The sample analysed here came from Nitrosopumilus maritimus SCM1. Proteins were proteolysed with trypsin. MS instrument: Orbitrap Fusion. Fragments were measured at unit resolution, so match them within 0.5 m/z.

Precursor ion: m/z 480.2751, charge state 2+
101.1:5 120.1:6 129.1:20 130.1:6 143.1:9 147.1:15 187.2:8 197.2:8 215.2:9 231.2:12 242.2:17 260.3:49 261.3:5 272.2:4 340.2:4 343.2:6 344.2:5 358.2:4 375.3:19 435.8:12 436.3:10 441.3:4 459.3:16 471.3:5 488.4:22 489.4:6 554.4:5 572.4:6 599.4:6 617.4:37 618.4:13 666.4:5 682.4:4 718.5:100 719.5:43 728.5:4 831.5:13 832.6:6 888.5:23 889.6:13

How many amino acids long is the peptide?
It contains 9 residues.

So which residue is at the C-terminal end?
Lysine, K.

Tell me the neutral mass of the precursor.
The neutral mass is 958.536 Da, from (m/z − 1.00728) × 2.

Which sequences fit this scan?
AGLTEIDLK, probability 99%

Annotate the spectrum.
y6 (718.5), y2 (260.3), y6 iso1 (719.5), y5 (617.4), y8 (888.5), y4 (488.4), b2 (129.1), y3 (375.3), b3 (242.2), y1 (147.1), y5 iso1 (618.4), y7 (831.5), y8 iso1 (889.6), y8-H2O++ (435.8), y7 iso1 (832.6), b4 (343.2), y5-H2O (599.4), y4 iso1 (489.4), a2 (101.1), y3-NH3 (358.2), b7-H2O (682.4)

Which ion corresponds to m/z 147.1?
That's y1 at m/z 147.1, in other words the last residue (K), charge 1+.

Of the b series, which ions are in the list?
b2, b3 and b4.